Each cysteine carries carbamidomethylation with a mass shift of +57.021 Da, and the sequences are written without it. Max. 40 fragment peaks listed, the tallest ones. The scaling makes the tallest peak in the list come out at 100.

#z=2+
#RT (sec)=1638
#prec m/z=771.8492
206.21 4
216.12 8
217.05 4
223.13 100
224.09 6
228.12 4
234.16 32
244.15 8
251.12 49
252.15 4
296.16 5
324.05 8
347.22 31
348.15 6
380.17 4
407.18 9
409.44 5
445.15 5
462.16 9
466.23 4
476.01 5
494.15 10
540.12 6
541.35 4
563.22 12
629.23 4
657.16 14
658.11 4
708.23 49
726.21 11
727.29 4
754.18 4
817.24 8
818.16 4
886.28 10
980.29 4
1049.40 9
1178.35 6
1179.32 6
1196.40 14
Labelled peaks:
234.16  y2 +SK
347.22  y3 +L
462.16  y4 +D
563.22  y5 +T
726.21  y6 +Y
886.28  y7 +C
1049.40  y8 +Y
251.12  b2 +HI
494.15  b4 +NE
657.16  b5 +Y
817.24  b6 +C
980.29  b7 +Y
1196.40  b9 +TD
216.12  y2-H2O
445.15  y4-NH3
708.23  y6-H2O
476.01  b4-H2O
1179.32  b9-NH3
223.13  a2
466.23  a4
629.23  a5
658.11  b5 isotope
727.29  y6 isotope
818.16  b6 isotope
Candidate sequences: {"HINEYCYTDLSK": "almost certain"}
Chemical formula: C67H99N17O23S
Error: +1.2 ppm
Share of listed intensity explained: 82%
Bonds covered: 8 of 11
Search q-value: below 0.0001
Source protein: Polyketide synthase PksM (pksM, P40872)
Location: 1986-1997
Protein's organism: Bacillus subtilis
Observed mass: 1541.684 Da
Order not fixed by the main ion series: H1-I2, N3-E4, S11-K12

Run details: Organism of origin: Bacillus subtilis subsp. subtilis NCIB 3610 = ATCC 6051 = DSM 10. The sample: strain: NCIB 3610; material: pellicle biofilm cells; time: 28 h. Enzymatic digestion was performed using trypsin. Dissociation method: HCD. MS2 resolution: low (0.5 m/z tolerance).